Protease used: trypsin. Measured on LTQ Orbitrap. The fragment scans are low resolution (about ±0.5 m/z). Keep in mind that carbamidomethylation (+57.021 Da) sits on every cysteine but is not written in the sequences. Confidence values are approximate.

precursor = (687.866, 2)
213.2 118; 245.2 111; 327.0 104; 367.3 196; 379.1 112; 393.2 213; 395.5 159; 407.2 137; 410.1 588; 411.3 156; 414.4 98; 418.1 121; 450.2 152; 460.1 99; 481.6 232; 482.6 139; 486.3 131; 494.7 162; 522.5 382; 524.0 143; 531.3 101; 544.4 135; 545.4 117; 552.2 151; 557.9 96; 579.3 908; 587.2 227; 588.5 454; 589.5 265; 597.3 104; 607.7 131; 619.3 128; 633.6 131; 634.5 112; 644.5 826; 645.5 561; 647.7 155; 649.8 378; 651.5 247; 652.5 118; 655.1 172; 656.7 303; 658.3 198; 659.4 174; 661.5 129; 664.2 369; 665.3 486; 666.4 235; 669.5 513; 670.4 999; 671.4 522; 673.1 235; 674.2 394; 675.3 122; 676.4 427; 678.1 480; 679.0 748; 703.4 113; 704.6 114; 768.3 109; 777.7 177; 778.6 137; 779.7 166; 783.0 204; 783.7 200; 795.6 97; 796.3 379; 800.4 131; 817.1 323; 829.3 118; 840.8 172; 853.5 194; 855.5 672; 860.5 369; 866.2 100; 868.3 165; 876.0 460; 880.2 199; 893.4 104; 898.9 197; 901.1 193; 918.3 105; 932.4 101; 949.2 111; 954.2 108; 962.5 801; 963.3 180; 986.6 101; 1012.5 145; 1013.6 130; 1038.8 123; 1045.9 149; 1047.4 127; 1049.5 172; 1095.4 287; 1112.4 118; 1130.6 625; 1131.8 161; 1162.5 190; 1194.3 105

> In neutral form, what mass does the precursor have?
The neutral mass is 1373.717 Da, from (m/z − 1.00728) × 2.

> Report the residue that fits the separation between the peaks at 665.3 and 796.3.
The gap equals 131.0 and corresponds to methionine (M), which has a residue mass of 131.0.

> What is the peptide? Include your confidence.
1. MISGLYMGELVR[Label:13C(6)] | 99%

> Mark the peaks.
579.3 [y5], 679.0 [precursor-18(2+)], 1130.6 [y10], 665.3 [b6], 522.5 [y9(2+) or y4], 796.3 [b7], 1095.4 [b10], 666.4 [b6 iso1], 393.2 [y3], 1131.8 [y10 iso1], 245.2 [b2], 986.6 [y8]

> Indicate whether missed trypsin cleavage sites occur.
No, none.

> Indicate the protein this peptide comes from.
Hexokinase HKDC1 (Hkdc1, Q91W97), residues 296 to 307.

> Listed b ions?
b2, b6, b7 and b10.

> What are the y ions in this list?
y3, y5, y8 and y10.